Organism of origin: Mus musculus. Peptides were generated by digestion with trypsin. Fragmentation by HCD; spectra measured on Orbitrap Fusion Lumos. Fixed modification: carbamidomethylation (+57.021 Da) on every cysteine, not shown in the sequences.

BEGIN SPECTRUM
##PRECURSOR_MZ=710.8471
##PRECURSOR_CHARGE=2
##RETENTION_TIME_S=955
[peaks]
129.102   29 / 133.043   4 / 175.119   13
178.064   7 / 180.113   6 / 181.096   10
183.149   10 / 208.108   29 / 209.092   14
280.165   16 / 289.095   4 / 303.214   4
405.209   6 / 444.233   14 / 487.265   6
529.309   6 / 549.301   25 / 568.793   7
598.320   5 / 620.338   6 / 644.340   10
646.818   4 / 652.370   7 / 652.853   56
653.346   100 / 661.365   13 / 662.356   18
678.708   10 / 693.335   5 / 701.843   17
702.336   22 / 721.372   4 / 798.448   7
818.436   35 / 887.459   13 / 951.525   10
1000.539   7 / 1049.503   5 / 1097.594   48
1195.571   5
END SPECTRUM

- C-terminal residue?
  The residue is arginine (R).

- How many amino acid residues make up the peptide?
  12 residues in total.

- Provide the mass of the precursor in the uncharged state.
  Using (m/z − 1.00728) × 2, the mass is 1419.680 Da.

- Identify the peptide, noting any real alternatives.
  QPPIS[Phospho]PTSKTER
Confidence: secure

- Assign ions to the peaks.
  - 1097.59: y10-H3PO4
- 818.44: y7
- 208.11: b2-H2O
- 549.30: y10-H3PO4++
- 702.34: parent-NH3++
- 701.84: parent-H2O++
- 444.23: y8-H3PO4++
- 209.09: b2-NH3
- 175.12: y1
- 887.46: y8-H3PO4
- 1000.54: y9-H3PO4
- 620.34: y5
- 405.21: y3
- 1195.57: y10
- 646.82: y11++

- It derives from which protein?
  Ankyrin-2 (Ank2, Q8C8R3), residues 1932 to 1943.

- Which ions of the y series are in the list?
  y1, y3, y5, y7, y10 and y11.

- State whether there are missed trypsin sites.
  Missed cleavage count: 1; located after K9.